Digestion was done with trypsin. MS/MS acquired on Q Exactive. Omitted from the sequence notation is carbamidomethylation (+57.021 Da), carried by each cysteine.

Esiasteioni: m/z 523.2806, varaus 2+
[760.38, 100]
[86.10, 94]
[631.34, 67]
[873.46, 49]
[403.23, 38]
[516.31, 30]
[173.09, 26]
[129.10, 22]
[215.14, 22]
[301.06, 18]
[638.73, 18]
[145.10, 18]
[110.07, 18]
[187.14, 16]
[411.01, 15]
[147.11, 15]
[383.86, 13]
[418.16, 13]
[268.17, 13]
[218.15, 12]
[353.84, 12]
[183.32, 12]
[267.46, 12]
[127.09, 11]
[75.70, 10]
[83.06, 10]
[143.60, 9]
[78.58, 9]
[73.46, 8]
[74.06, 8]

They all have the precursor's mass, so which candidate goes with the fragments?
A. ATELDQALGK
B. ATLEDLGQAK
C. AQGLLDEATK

ATLEDLGQAK, listed as B.

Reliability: high, 99%
Matched peaks:
147.11,y1
218.15,y2
403.23,y4
516.31,y5
631.34,y6
760.38,y7
873.46,y8
173.09,b2
129.10,y1-18
268.17,b3-18
145.10,a2
187.14,int TL-28
215.14,int TL
74.06,immonium T
86.10,immonium L/I